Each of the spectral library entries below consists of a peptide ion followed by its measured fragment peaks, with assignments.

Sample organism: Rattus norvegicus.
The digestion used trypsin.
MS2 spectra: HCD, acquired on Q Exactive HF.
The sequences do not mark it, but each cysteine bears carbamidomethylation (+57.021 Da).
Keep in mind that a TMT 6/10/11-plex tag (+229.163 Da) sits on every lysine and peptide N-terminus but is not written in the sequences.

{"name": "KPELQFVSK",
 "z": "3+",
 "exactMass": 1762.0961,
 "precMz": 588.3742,
 "peaks": [[110.072,37],[120.081,34,"immonium F"],[136.076,38],[175.119,30],[217.332,65],[230.171,100],[231.171,17],[248.182,47],[311.695,17],[364.729,26],[368.236,16],[376.276,48,"y1"],[377.234,20],[378.237,26],[407.260,16,"b3^2+"],[447.309,17],[463.310,42,"y2"],[527.831,22,"b5^2+"],[529.829,18],[534.339,18],[556.328,18],[562.373,17,"y3"],[579.360,21],[598.408,26],[601.366,18,"b6^2+"],[631.397,46],[669.445,16],[709.433,16,"y4"],[797.492,24],[798.407,31],[799.419,45],[803.466,24],[803.991,26],[804.483,28],[811.443,25],[811.932,19],[1018.503,22],[1019.533,31],[1020.520,34],[1022.507,16]]}
Confidence: 98%

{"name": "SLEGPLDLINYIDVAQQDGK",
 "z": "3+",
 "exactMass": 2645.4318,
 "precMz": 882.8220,
 "peaks": [[107.968,14],[120.081,15],[136.076,29,"immonium Y"],[230.171,34,"intact tag"],[250.119,13,"internal NY-CO"],[278.115,17,"internal NY"],[304.291,21],[359.214,17],[376.275,42,"y1"],[383.195,12,"internal GPLD"],[433.298,68,"y2"],[471.261,46],[472.297,14],[527.807,22],[528.307,27],[543.337,24],[544.337,27],[548.322,56,"y3"],[559.328,31,"b3"],[584.348,22],[616.355,27,"b4"],[676.384,52,"y4"],[722.901,59],[787.423,19,"y5-NH3"],[804.443,59,"y5"],[826.489,19,"b6"],[875.481,64,"y6"],[931.516,18],[941.517,100,"b7"],[974.557,17,"y7"],[1054.605,74,"b8"],[1089.573,45,"y8"],[1167.690,49,"b9"],[1202.661,17,"y9"],[1219.739,19],[1220.746,24],[1221.763,24],[1281.733,27,"b10"],[1606.963,15],[1607.928,12]]}
Confidence: 99%